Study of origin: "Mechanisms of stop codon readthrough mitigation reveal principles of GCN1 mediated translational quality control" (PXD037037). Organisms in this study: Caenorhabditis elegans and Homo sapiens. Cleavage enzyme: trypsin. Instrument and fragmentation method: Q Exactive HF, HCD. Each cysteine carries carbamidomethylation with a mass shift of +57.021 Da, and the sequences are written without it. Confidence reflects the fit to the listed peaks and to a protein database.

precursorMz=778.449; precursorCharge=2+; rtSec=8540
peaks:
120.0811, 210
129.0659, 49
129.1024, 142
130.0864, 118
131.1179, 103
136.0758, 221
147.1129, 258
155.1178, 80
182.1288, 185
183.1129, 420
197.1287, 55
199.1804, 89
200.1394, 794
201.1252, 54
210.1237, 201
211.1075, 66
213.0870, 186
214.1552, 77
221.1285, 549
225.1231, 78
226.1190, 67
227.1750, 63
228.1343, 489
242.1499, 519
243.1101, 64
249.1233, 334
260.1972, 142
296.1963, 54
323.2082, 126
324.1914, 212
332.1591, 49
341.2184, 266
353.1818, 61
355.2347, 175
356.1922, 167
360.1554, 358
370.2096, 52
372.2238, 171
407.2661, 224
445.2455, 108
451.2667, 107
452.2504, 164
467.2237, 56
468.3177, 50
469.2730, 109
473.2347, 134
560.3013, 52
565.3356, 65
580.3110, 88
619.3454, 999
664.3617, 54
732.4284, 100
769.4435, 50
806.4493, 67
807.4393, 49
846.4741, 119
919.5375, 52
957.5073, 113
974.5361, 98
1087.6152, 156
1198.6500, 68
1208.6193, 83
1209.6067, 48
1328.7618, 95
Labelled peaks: {"147.11": "y1 +K", "260.20": "y2 +L", "407.27": "y3 +F", "619.35": "y5 +PD", "732.43": "y6 +I", "846.47": "y7 +N", "974.54": "y8 +Q", "1087.62": "y9 +L", "1328.76": "y11 +LQ", "228.13": "b2 +QV", "341.22": "b3 +L", "469.27": "b4 +Q", "129.10": "y1-18", "130.09": "y1-17", "957.51": "y8-17", "1198.65": "y10-17", "210.12": "b2-18", "211.11": "b2-17", "323.21": "b3-18", "324.19": "b3-17", "451.27": "b4-18", "452.25": "b4-17", "565.34": "b5-17", "806.45": "b7-18", "807.44": "b7-17", "919.54": "b8-18", "200.14": "a2", "769.44": "p-18^2", "213.09": "int. PD", "214.16": "int. LQ-28", "242.15": "int. LQ", "243.11": "int. QN", "355.23": "int. LQL", "356.19": "int. LQN", "360.16": "int. PDF", "370.21": "int. QLQ", "120.08": "imm F"}
Possible sequences:
1. QVLQLQNIPDFLK - 99%
PTMs: none | Formula: C72H118N18O20 | Monoisotopic mass: 1554.8770 Da | Matched intensity: 68% | Bond coverage: 10 of 12 | Species: Caenorhabditis elegans | Order taken from the database: Q1-V2, P9-D10